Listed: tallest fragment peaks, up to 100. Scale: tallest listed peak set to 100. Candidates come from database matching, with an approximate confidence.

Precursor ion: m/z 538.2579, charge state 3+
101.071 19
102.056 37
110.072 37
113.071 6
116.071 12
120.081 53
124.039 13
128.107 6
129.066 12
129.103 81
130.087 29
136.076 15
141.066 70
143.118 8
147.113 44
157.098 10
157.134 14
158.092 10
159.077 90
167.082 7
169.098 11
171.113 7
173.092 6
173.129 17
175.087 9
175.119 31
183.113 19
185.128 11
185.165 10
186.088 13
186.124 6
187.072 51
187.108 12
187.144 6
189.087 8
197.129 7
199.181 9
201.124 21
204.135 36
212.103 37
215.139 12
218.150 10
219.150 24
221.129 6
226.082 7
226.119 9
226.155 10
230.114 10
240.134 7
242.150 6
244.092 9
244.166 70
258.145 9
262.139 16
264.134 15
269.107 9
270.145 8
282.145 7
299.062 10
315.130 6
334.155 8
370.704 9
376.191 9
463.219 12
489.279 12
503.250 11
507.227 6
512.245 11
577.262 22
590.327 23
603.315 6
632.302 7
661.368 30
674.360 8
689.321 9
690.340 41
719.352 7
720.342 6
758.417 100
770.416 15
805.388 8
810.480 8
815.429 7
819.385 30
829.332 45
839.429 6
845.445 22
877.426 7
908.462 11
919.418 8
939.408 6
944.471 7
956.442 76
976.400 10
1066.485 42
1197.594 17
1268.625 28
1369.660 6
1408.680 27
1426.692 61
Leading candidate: GEGTALQHELNSNDK - firm
Elemental formula: C65H105N21O27 | Monoisotopic mass: 1611.7489 Da | Matched intensity: 43% | Bonds covered: 11 of 14 | Residues whose order the peaks leave open: G1-E2, L6-Q7, S12-N13
Peak assignments:
101.071 → imm Q
102.056 → imm E
110.072 → imm H
129.103 → y1-H2O
130.087 → y1-NH3
147.113 → y1
159.077 → a2
187.072 → b2
212.103 → internal GTA-H2O
226.082 → b3-H2O
230.114 → internal GTA
244.092 → b3
262.139 → y2
463.219 → y4
577.262 → y5
690.340 → y6
819.385 → y7
939.408 → y8-NH3
956.442 → y8
1066.485 → y9-H2O
1197.594 → y10
1268.625 → y11
1369.660 → y12
1408.680 → y13-H2O
1426.692 → y13

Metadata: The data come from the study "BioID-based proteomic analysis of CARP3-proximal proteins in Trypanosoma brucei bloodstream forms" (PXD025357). Organism: Trypanosoma brucei. The sample: material: cells; time: bloodstream form. Digest: trypsin. Instrument for these spectra: Q Exactive. The software merged each recognised isotope cluster into one peak at charge 1.